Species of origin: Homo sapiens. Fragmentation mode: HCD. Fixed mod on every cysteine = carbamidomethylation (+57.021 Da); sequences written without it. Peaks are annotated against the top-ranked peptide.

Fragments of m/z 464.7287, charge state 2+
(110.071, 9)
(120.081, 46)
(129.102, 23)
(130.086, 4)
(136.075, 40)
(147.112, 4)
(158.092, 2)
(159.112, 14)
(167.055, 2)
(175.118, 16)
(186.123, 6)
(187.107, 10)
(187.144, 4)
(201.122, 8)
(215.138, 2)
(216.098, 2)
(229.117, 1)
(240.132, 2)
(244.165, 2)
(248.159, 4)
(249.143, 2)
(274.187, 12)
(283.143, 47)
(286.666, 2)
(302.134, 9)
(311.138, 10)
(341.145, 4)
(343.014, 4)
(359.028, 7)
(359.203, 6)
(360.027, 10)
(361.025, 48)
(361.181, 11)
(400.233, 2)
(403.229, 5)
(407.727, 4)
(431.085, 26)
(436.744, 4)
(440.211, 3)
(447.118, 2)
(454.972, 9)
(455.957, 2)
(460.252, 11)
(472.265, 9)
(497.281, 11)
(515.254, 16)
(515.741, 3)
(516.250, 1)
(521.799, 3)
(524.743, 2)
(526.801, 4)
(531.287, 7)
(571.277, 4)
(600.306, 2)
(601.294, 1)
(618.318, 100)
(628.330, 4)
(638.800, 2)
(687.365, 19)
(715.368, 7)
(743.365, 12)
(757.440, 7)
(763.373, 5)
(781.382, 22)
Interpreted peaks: 175.118: y1 | 274.187: y2 | 403.229: y3 | 531.287: y4 | 618.318: y5 | 781.382: y6 | 311.138: b2 | 158.092: y1-17 | 600.306: y5-18 | 601.294: y5-17 | 763.373: y6-18 | 283.143: a2 | 201.122: int EV-28 | 216.098: int SQ | 229.117: int EV | 120.081: F immonium | 136.075: Y immonium
Possible sequences:
1) FYSQEVR (0.99)
Molecular formula: C42H61N11O13 | Calculated monoisotopic mass: 927.4450 Da | Precursor mass error: -2.3 ppm | Share of listed intensity explained: 48% | Source protein: Uridine-cytidine kinase 2 (UCK2, Q9BZX2) | Position in protein: 140-146 | Observed mass: 927.443 Da | Order not fixed by the main ion series: none